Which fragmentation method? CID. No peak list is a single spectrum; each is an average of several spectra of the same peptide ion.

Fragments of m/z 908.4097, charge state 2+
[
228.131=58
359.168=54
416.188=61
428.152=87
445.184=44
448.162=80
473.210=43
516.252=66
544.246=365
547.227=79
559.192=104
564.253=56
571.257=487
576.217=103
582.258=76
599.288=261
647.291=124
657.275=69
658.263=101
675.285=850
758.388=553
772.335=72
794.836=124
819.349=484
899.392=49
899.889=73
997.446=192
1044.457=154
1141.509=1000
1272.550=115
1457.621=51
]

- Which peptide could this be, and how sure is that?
  #1 VQMGGAMPPQPC[+57.0215]C[+57.0215]GGIR - 0.99

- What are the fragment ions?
  - 819.349: y7
- 1044.457: y9
- 1141.509: y10
- 571.257: y10(2+)
- 1272.550: y11
- 1457.621: y14
- 794.836: y15(2+)
- 228.131: b2
- 359.168: b3
- 416.188: b4
- 473.210: b5
- 544.246: b6
- 675.285: b7
- 772.335: b8
- 997.446: b10
- 657.275: b7-H2O
- 658.263: b7-NH3
- 516.252: a6
- 647.291: a7
- 899.392: prec-H2O(2+)
- 899.889: prec-NH3(2+)